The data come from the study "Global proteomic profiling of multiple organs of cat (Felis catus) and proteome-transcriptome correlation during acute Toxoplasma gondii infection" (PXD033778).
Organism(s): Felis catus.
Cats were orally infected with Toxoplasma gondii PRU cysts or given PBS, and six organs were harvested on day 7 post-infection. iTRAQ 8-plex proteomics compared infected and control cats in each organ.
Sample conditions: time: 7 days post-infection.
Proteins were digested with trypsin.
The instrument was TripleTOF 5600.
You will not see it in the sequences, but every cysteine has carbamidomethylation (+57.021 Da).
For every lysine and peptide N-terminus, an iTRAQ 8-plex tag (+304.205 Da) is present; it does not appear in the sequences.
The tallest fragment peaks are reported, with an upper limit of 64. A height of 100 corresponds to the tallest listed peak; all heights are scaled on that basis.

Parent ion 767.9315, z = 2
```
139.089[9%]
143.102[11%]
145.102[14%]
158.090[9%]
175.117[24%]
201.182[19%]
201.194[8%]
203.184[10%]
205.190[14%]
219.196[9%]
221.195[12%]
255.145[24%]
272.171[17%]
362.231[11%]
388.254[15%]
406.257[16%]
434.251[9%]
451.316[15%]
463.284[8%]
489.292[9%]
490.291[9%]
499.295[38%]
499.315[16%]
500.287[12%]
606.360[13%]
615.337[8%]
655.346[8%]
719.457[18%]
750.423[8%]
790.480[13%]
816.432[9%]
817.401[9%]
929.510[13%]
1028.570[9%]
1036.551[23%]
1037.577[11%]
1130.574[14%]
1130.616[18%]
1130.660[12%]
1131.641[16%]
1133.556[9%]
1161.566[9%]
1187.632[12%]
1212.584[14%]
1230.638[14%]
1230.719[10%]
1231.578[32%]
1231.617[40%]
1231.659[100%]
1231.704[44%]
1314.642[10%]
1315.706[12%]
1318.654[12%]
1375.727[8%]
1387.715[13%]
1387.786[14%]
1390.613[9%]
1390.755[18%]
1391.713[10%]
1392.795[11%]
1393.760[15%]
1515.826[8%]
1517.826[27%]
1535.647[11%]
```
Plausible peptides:
1. TTVLAMDQVPR, 99%
PTMs: only the fixed ones; Monoisotopic mass: 1533.8492 Da; Mass error: -0.5 ppm; Bonds covered: 6 of 10; Measured neutral mass: 1533.848 Da
Assignments:
m/z 158.090: y1-NH3
m/z 175.117: y1
m/z 255.145: y2-NH3
m/z 272.171: y2
m/z 406.257: b1
m/z 489.292: b2-H2O
m/z 499.295: y4
m/z 719.457: b4
m/z 790.480: b5
m/z 1036.551: b7